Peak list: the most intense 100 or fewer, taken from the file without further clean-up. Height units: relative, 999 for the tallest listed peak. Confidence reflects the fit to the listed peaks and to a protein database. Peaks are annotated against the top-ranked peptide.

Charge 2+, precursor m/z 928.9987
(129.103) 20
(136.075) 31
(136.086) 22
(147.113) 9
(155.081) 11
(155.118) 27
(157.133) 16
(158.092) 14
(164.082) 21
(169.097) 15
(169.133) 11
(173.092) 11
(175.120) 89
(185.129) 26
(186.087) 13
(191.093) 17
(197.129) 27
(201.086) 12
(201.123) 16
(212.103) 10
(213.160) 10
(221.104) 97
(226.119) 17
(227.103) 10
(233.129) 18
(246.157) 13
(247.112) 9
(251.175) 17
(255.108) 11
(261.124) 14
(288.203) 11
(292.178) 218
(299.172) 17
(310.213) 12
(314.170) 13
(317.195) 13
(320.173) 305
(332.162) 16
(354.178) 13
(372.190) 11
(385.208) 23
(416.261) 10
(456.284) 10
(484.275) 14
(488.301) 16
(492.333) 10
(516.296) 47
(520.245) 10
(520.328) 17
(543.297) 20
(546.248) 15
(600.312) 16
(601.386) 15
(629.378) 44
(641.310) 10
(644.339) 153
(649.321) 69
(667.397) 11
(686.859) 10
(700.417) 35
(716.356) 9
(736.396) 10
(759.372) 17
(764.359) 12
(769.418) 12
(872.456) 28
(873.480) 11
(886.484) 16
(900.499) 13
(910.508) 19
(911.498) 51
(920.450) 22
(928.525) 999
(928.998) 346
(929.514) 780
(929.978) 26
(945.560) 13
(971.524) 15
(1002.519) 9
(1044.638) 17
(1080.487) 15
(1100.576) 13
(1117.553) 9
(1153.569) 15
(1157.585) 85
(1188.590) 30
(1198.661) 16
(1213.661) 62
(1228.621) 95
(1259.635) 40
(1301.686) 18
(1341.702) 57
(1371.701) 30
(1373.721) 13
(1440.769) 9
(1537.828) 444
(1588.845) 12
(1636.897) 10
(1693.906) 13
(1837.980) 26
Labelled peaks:
| m/z | ion |
|---|---|
| 175.12 | y1 |
| 246.16 | y2 |
| 317.20 | y3 |
| 543.30 | y5 |
| 644.34 | y6 |
| 759.37 | y7 |
| 872.46 | y8 |
| 971.52 | y9 |
| 1157.59 | y11 |
| 1228.62 | y12 |
| 1341.70 | y13 |
| 1440.77 | y14 |
| 1537.83 | y15 |
| 769.42 | y15++ |
| 1636.90 | y16 |
| 1693.91 | y17 |
| 164.08 | b1 |
| 221.10 | b2 |
| 320.17 | b3 |
| 516.30 | b5 |
| 629.38 | b6 |
| 700.42 | b7 |
| 886.48 | b9 |
| 1213.66 | b12 |
| 158.09 | y1-NH3 |
| 484.28 | b10-H2O++ |
| 136.09 | a1 |
| 292.18 | a3 |
| 488.30 | a5 |
| 601.39 | a6 |
| 929.00 | p++ |
| 157.13 | internal-LA-CO |
| 169.13 | internal-VP-CO |
| 173.09 | internal-EA-CO |
| 185.13 | internal-LA |
| 197.13 | internal-VP |
| 201.09 | internal-EA |
| 213.16 | internal-VL |
| 227.10 | internal-PE |
| 310.21 | internal-PVL |
Shortlist: {"[Delta:H(2)C(2)]-HGVPVLAGEVIDTPEAAR": "90%"}
Theoretical neutral mass: 1855.9792 Da
Bonds covered: 15 of 17
From protein: Succinate--CoA ligase [ADP-forming] subunit beta (sucC, A0ABY3Z1Y8)
Residues: 15-32
Organism: Streptomyces rimosus
Observed mass: 1855.983 Da
Residues the ladder does not order: G8-E9, P14-E15

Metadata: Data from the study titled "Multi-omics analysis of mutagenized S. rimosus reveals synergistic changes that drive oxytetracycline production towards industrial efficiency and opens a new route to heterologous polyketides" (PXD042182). The sample under study is from Streptomyces rimosus subsp. rimosus. The sample: material: cells. For digestion, trypsin was used. Instrument for these spectra: Q Exactive HF. Multiply charged fragments may be listed at their singly charged m/z, since the data were charge-deconvoluted.